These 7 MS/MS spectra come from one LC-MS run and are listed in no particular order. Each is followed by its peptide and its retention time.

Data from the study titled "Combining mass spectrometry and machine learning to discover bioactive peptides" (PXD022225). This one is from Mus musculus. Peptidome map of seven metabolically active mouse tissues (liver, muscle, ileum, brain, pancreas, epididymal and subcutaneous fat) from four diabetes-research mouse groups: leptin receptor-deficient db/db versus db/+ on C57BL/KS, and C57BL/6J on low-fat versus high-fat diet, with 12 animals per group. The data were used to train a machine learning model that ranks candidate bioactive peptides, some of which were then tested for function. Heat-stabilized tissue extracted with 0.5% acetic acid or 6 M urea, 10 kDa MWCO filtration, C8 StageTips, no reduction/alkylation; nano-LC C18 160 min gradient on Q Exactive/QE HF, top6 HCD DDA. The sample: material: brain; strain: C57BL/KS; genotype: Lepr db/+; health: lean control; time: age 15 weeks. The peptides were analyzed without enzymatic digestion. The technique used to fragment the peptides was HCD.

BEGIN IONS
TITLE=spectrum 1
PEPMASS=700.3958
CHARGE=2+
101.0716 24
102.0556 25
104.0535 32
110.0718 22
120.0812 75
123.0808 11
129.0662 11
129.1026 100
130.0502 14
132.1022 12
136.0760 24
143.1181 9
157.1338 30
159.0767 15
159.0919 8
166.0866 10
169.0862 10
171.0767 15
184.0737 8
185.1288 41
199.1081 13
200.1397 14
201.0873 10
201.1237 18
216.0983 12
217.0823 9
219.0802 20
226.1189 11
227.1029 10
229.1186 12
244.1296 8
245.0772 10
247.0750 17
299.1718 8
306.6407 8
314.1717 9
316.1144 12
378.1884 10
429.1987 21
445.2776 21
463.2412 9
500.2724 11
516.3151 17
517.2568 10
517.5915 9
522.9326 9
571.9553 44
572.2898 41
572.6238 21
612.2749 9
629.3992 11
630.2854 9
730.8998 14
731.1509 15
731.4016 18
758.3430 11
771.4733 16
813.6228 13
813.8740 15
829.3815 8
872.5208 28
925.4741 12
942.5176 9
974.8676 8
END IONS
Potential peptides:
* LAEDVTAALAKQGL	99%
Identified fragments: imm. Q = 101.07, imm. E = 102.06, y1 = 132.10, a2 = 157.13, b2 = 185.13, y3-H2O = 299.17, b3 = 314.17, b4 = 429.20, y4 = 445.28, y5 = 516.32, y6 = 629.40, y8 = 771.47, y9 = 872.52
tR = 71.6 min

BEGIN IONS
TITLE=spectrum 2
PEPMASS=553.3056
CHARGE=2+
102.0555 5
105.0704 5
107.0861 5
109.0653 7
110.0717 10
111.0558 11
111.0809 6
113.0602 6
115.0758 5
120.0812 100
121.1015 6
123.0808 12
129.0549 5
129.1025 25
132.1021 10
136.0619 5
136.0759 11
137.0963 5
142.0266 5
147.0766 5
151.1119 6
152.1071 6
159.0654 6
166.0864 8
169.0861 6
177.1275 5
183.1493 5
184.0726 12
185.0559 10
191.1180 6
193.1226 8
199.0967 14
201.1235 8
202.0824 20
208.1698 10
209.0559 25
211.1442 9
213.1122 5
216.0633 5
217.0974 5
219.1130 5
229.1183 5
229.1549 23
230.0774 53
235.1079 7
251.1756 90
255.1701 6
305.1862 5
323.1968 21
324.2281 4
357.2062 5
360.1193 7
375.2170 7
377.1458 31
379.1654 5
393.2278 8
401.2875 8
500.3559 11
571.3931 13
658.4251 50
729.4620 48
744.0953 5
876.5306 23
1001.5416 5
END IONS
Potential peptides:
* NDFASAVRIL	99%
Identified fragments: imm. F = 120.08, y1 = 132.10, FA-CO internal = 191.12, a2 = 202.08, FA internal = 219.11, b2 = 230.08, b3-NH3 = 360.12, b3 = 377.15, y3 = 401.29, y4 = 500.36, y5 = 571.39, y6 = 658.43, y7 = 729.46, y8 = 876.53
tR = 71.4 min

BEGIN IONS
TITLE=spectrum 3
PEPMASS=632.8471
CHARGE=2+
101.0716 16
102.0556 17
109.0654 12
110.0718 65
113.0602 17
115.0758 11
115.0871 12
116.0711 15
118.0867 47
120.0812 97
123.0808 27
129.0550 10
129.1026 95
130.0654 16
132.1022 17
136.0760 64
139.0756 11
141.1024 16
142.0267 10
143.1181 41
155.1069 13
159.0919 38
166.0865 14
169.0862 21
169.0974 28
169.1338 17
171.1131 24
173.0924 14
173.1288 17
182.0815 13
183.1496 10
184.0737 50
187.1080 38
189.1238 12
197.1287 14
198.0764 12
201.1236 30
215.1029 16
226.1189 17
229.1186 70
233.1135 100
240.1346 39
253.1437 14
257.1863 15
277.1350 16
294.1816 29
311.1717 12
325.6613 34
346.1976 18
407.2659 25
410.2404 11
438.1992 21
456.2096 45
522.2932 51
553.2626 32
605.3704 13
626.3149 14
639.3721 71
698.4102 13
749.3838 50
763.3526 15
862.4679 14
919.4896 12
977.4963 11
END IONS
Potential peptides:
* AVPAASEPPVLDV	99%
Identified fragments: imm. E = 102.06, y1 = 118.09, a2 = 143.12, b2 = 171.11, y2-H2O = 215.10, y2 = 233.11, PAA internal = 240.13, PPV internal = 294.18, y3 = 346.20, PPVL internal = 407.27, b5 = 410.24, PAASE internal = 456.21, PPVLD internal = 522.29, PAASEP internal = 553.26, b7 = 626.31, y6 = 639.37, b10 = 919.49
tR = 68.5 min

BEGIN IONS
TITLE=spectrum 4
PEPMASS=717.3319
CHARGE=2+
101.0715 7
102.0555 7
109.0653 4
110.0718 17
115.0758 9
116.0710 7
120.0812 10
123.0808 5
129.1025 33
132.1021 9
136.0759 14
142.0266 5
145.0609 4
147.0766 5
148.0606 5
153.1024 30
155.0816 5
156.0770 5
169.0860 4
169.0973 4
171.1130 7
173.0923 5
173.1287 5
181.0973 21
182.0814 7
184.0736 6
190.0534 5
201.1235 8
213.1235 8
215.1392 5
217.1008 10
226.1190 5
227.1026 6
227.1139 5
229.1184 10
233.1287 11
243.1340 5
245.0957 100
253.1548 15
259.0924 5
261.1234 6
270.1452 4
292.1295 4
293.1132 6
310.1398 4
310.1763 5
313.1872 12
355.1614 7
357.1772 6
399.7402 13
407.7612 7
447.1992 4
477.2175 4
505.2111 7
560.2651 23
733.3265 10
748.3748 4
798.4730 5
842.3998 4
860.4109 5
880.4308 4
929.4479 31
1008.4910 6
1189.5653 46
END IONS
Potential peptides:
* PM(ox)PYPVTQGHQY	99%
Identified fragments: imm. Q = 101.07, imm. H = 110.07, imm. Y = 136.08, b2-CH4SO = 181.10, y1 = 182.08, a2 = 217.10, b2 = 245.10, y2-H2O = 292.13, y2-NH3 = 293.11, y2 = 310.14, y3 = 447.20, a4 = 477.22, b4 = 505.21, y6 = 733.33, y8 = 929.45, y10 = 1189.57
tR = 32.6 min

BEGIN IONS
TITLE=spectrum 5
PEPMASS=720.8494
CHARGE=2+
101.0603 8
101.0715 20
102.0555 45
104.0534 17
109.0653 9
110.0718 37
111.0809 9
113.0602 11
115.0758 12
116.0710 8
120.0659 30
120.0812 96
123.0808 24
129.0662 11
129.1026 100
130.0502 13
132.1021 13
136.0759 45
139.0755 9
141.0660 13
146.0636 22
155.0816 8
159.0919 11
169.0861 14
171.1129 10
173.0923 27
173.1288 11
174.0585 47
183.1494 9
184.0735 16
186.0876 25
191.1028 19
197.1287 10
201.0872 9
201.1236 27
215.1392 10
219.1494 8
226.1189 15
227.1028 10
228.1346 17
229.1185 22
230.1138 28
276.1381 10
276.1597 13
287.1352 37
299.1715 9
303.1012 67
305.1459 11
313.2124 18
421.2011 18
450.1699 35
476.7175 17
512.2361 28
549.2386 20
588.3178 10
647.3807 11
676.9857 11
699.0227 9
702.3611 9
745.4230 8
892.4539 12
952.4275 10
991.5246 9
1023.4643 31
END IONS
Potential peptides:
* (ac)-MEFVM(ox)KQALGGAT	99%
Identified fragments: imm. Q = 101.07, y1-H2O = 102.06, imm. M = 104.05, y1 = 120.07, imm. F = 120.08, GA internal = 129.07, a1 = 146.06, LG internal = 171.11, y2-H2O = 173.09, b1 = 174.06, GGA internal = 186.09, y2 = 191.10, LGG internal = 228.13, y3-H2O = 230.11, M(ox)K internal = 276.14, y4-H2O = 287.14, ALGG internal = 299.17, b2 = 303.10, y4 = 305.15, b3 = 450.17, b7 2+ = 476.72, b8 2+ = 512.24, b4 = 549.24, y8 = 745.42, y9 = 892.45, b7 = 952.43, y10 = 991.52, b8 = 1023.46
tR = 80.3 min

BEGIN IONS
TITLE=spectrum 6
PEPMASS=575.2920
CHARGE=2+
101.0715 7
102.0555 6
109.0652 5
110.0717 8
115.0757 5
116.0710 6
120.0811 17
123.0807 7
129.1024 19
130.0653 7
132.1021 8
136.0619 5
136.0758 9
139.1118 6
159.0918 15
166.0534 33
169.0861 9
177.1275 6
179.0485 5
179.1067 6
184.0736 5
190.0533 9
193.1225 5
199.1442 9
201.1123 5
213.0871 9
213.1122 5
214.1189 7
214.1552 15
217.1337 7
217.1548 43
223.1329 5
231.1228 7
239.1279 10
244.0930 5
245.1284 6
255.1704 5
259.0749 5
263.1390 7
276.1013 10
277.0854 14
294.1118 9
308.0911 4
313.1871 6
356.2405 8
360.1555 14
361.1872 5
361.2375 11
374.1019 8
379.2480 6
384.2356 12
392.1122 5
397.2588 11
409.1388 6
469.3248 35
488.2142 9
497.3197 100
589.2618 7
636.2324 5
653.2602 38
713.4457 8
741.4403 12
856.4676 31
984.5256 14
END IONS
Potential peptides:
* RNIIPFDQM(ox)	99%
Identified fragments: imm. Q = 101.07, y1-CH4SO = 102.06, imm. F = 120.08, y1 = 166.05, PF-CO internal = 217.13, DQ internal = 244.09, PF internal = 245.13, y2-H2O = 276.10, y2-NH3 = 277.09, y2 = 294.11, a3 = 356.24, PFD internal = 360.16, b3 = 384.24, y3-NH3 = 392.11, y3 = 409.14, a4 = 469.32, PFDQ internal = 488.21, b4 = 497.32, y5-CH4SO = 589.26, y5-NH3 = 636.23, y5 = 653.26, a6 = 713.45, b6 = 741.44, b7 = 856.47, b8 = 984.53
tR = 53.8 min

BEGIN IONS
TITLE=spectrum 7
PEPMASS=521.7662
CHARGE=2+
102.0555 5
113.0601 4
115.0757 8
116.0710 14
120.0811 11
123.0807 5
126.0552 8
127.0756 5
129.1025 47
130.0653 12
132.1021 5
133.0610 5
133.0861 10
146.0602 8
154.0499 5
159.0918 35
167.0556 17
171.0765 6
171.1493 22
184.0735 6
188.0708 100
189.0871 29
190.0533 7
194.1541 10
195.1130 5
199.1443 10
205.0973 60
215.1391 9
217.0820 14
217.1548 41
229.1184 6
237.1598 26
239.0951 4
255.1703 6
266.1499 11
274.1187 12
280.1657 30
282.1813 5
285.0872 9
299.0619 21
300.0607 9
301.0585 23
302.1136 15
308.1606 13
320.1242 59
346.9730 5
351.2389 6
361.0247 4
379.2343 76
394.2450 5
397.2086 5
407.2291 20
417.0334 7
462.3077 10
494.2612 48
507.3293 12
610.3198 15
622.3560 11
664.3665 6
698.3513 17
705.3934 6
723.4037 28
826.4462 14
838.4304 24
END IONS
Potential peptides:
* SEKPPAIDW	99%
Identified fragments: imm. E = 102.06, imm. W = 159.09, a2 = 189.09, y1 = 205.10, b2 = 217.08, PPA internal = 266.15, PAI internal = 282.18, y2-H2O = 302.11, y2 = 320.12, PPAI internal = 379.23, KPPA internal = 394.25, PAID internal = 397.21, PPAID internal = 494.26, b6 = 610.32, y6 = 698.35, b7-H2O = 705.39, b7 = 723.40, y7 = 826.45, b8 = 838.43
tR = 51.0 min